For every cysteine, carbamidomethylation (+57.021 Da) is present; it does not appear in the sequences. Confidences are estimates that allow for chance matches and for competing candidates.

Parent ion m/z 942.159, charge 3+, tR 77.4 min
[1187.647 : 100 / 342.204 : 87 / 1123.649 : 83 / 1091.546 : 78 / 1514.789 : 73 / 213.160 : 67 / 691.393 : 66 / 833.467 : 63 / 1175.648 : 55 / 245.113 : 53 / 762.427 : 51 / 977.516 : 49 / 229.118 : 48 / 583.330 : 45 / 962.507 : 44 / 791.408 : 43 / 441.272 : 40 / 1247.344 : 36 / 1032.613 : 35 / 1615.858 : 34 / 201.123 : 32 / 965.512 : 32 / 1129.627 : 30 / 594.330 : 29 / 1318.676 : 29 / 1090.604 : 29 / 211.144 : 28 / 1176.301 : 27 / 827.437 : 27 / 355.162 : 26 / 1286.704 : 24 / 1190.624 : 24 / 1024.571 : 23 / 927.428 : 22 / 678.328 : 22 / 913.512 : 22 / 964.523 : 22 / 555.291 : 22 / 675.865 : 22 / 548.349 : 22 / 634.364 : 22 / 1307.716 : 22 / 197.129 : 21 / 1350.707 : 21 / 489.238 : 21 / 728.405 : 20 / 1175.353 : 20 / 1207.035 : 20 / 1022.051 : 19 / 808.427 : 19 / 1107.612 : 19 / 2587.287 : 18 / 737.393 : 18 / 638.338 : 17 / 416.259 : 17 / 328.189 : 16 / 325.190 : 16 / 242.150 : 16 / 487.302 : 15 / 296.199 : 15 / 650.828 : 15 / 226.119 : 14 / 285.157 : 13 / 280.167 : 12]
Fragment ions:
197.13,a2
416.26,y4
548.35,b5
594.33,y11²⁺
675.87,y12²⁺
678.33,y6
791.41,y7
808.43,b7-H2O
913.51,y9-CH4SO
977.52,y9
1090.60,y10
1123.65,y11-CH4SO
1187.65,y11
1350.71,y12
Best match: [Gln->pyro-Glu]-QLLPIYDKPM[Oxidation]IYYPLSVLM[Oxidation]DAGIR
P(correct): 90%
Other possibilities: n/a
Modifications: cyclisation to pyroglutamate on the N-terminus, oxidation on M10 and oxidation on M19
Monoisotopic mass: 2823.4591 Da
Matched intensity: 24%
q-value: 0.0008
Stretches of unproven order: Q1-I5, Y6-Y12, S16-V17, M19-D20, A21-R24

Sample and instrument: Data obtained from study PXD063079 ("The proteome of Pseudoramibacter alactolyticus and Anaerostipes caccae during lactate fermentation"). The study's record names Anaerostipes caccae and Pseudoramibacter alactolyticus. The sample: material: cells; time: mid-exponential phase. Proteins were subjected to digestion with trypsin. The measurements used Q Exactive as the mass spectrometer and HCD for fragmentation.